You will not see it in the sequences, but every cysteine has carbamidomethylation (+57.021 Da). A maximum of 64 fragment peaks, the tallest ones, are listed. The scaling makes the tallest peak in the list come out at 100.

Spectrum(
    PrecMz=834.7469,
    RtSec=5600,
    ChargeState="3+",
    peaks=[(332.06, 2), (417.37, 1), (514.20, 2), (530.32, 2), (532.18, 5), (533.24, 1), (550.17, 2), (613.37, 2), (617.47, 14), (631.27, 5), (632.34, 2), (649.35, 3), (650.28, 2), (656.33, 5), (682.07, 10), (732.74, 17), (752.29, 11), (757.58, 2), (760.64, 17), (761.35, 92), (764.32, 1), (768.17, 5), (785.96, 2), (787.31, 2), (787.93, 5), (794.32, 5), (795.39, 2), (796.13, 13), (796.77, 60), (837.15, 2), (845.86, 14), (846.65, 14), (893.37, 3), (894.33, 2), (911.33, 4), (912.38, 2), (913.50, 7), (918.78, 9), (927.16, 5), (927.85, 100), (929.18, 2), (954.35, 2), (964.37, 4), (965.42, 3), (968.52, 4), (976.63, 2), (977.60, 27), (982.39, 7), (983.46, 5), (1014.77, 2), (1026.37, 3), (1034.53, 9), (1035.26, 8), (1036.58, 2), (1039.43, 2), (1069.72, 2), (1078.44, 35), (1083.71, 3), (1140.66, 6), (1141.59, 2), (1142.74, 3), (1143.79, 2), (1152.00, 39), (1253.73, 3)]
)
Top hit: SLFSDVYVAGTEPAYARGRNSLE
How sure: 0.99
Modifications: none
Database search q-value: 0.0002
Species: Schizosaccharomyces pombe
Interpreted peaks: y(17)++ 927.85, y(14)++ 761.35, y(15)++ 796.77, y(21)++ 1152.00, y(20)++ or b(20)++ 1078.44, y(13)++ 732.74, y(16)++ 845.86, y(11)++ 617.47, y(14)-H2O++ or y(14)-NH3++ 752.29, y(12)++ 682.07, y(17)-H2O++ or y(17)-NH3++ 918.78, y(19)++ 1034.53, b(9) 982.39, b(11) 1140.66, b(6)-H2O 631.27, b(7)-H2O 794.32, b(5)-H2O 532.18, b(9) isotope 983.46, b(8) 911.33, b(8)-H2O 893.37, b(6) 649.35, b(11) isotope 1141.59, b(6)-H2O isotope 632.34, b(8)-H2O isotope 894.33, b(7)-H2O isotope 795.39, b(8) isotope 912.38, b(5)-H2O isotope 533.24

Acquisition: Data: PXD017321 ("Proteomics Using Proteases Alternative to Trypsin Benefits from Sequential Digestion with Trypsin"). Sample origin: Schizosaccharomyces pombe OY26. Conditions of this sample: strain: oy26; material: whole cell lysate; extract: in-gel digest with GluC. Cleaved with Glu-C. The measurements used LTQ Orbitrap Elite as the mass spectrometer and CID for fragmentation. Expect fragment mass errors of up to 0.5 m/z.